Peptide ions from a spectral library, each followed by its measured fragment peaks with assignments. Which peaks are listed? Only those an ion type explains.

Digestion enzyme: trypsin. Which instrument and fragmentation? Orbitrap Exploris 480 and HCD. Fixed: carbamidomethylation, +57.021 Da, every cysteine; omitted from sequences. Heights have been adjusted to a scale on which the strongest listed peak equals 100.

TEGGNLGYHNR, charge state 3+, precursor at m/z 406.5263
110.071 81 = immonium H
112.087 10 = immonium R-NH3
136.076 83 = immonium Y
158.094 10 = y1-NH3
175.119 67 = y1
203.102 80 = a2
213.088 7 = b2-H2O
213.615 11 = y3^2
229.093 41 = internal GGN
231.095 22 = b2
289.162 27 = y2
295.146 9 = y4^2
323.655 14 = y5^2
327.128 7 = b4-H2O
380.200 17 = y6^2
409.192 9 = y3-NH3
426.219 40 = y3
485.728 10 = y9-NH3^2
589.284 32 = y4
629.286 10 = b7
646.303 100 = y5
759.389 19 = y6
ID confidence: secure

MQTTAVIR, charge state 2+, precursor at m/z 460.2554
112.087 7 = immonium R-NH3
158.092 13 = y1-NH3
175.119 86 = y1
243.080 15 = b2-NH3
260.106 27 = b2
271.177 13 = y2-NH3
288.202 38 = y2
385.729 14 = y7-H2O^2
387.272 12 = y3
458.310 14 = y4
559.356 33 = y5
660.403 100 = y6
770.448 7 = y7-H2O
771.439 22 = y7-NH3
788.463 21 = y7
ID confidence: secure

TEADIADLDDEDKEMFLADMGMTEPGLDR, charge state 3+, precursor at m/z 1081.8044
120.080 57 = immonium F
175.119 69 = y1
203.101 38 = a2
231.097 67 = b2
284.125 14 = b3-H2O
383.190 12 = internal PGLD
417.158 57 = b4
429.198 14 = internal EADI
557.303 100 = y5
601.281 12 = b6
686.347 15 = y6
787.385 47 = y7
918.441 33 = y8
975.454 99 = y9
1106.476 60 = y10
1221.526 50 = y11
1292.554 46 = y12
1405.624 26 = y13
1552.708 20 = y14
ID confidence: secure

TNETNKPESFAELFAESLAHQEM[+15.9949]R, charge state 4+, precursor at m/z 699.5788
110.071 10 = immonium H
120.080 100 = immonium F
173.091 6 = internal AE-CO
175.118 15 = y1
188.102 7 = a2
191.117 9 = internal FA-CO
198.087 5 = b2-H2O
199.070 12 = b2-NH3
199.107 6 = internal PE-CO
201.085 18 = internal AE
201.123 7 = internal SL
207.113 7 = internal SF-CO
215.138 15 = internal EL-CO
216.097 41 = b2
219.111 8 = internal FA
227.101 9 = internal PE
233.164 7 = internal LF-CO
235.107 5 = internal SF
243.134 10 = internal EL
244.092 7 = internal NE
258.153 6 = y2-CH4SO
261.159 5 = internal LF
288.118 5 = internal AES
314.132 5 = internal PES
314.172 4 = internal AEL
322.152 6 = y2
345.139 9 = b3
348.152 6 = internal FAE
494.234 9 = y8^2
515.252 7 = y4-CH4SO
526.757 5 = y9-CH4SO^2
558.755 7 = y9^2
562.273 8 = y10-CH4SO^2
579.253 11 = y4
594.273 24 = y10^2
635.808 12 = y11-CH4SO^2
636.306 12 = y11-CH4SO^2+i
652.309 15 = y5-CH4SO
667.806 29 = y11^2
716.301 17 = y5
723.347 19 = y6-CH4SO
756.872 6 = y13-CH4SO^2
787.344 20 = y6
788.867 11 = y13^2
824.383 7 = y14^2
836.430 6 = y7-CH4SO
900.428 8 = y7
923.465 11 = y8-CH4SO
941.433 5 = y16^2
984.424 6 = b9-NH3
987.457 14 = y8
1001.454 9 = b9
1054.489 13 = y18^2
1116.508 10 = y9
1123.547 12 = y10-CH4SO
1187.539 12 = y10
1270.615 7 = y11-CH4SO
1334.600 7 = y11
1348.589 6 = b12
ID confidence: secure

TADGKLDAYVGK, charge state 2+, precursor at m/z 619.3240
129.102 100 = y1-H2O
130.086 15 = y1-NH3
136.075 42 = immonium Y
145.096 37 = a2
147.112 36 = y1
155.081 5 = b2-H2O
173.091 24 = b2
186.122 21 = y2-H2O
187.107 8 = y2-NH3
204.133 45 = y2
288.116 7 = b3
303.201 14 = y3
463.214 4 = internal LDAY
475.767 8 = y9^2
533.280 10 = y10^2
537.301 6 = y5
568.800 5 = y11^2
586.317 6 = b6
610.320 5 = precursor-H2O^2
652.329 9 = y6
701.342 5 = b7
765.412 18 = y7
772.381 7 = b8
935.440 11 = b9
950.521 7 = y9
1034.504 6 = b10
1065.555 14 = y10
ID confidence: secure

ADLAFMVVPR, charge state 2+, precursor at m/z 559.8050
120.080 100 = immonium F
157.133 6 = internal LA-CO
158.092 5 = y1-NH3
159.075 6 = a2
169.133 4 = internal VP-CO
175.118 27 = y1
185.127 8 = internal LA
187.070 13 = b2
191.118 4 = internal AF-CO
197.127 5 = internal VP
201.122 11 = internal DL-CO
219.112 6 = internal AF
229.118 7 = internal DL
251.120 5 = internal FM-CO
255.144 14 = y2-NH3
272.170 21 = y2
279.115 5 = internal FM
282.144 3 = b3-H2O
300.154 36 = b3
343.196 3 = a4
371.188 5 = b4
371.238 12 = y3
378.182 4 = internal FMV
470.307 24 = y4
601.346 39 = y5
748.413 54 = y6
819.448 37 = y7
932.526 4 = y8
ID confidence: secure